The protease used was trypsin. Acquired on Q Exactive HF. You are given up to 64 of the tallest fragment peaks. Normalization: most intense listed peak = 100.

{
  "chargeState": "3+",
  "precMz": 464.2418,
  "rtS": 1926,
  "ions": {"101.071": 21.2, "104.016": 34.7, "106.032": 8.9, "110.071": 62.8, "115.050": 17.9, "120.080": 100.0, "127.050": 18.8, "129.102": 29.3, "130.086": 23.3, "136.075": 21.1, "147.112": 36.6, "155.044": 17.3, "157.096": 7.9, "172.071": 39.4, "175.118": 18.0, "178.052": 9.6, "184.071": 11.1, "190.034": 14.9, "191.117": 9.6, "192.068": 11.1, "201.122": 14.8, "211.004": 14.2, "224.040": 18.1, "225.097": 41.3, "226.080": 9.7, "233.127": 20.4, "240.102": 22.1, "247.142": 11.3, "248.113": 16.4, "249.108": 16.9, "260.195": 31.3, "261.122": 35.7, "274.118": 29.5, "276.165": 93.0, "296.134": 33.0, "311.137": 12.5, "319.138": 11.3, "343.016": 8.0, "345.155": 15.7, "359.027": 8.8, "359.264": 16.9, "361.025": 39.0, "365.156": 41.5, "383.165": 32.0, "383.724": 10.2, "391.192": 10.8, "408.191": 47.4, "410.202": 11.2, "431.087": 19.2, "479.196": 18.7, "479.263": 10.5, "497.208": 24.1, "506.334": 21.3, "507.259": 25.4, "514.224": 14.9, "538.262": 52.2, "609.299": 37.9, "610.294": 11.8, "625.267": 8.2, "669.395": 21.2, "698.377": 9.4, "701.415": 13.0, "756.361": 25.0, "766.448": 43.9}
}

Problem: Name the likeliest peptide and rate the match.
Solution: HSASNQPYFVLK - secure, 99%

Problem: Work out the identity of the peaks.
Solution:
y1: 147.112
y2: 260.195
y3: 359.264
y4: 506.334
y5: 669.395
y6: 766.448
y6^2: 383.724
b2: 225.097
b3: 296.134
b4: 383.165
b5: 497.208
b5^2: 249.108
b6: 625.267
y1-18: 129.102
y1-17: 130.086
b4-18: 365.156
b5-18: 479.196
b5-18^2: 240.102
int(PY-28): 233.127
int(FV): 247.142
int(PY): 261.122
int(YF): 311.137
int(PYF): 408.191
int(PYFV): 507.259
imm. Q: 101.071
imm. H: 110.071
imm. F: 120.080
imm. Y: 136.075
Likely interfering peptide: GNFAFDTR, charge 2, m/z 464.22; its peaks: b2 172.071, y1 175.118, y2 276.165, b3 319.138, y3 391.192, y4 538.262, y5 609.299, y6 756.361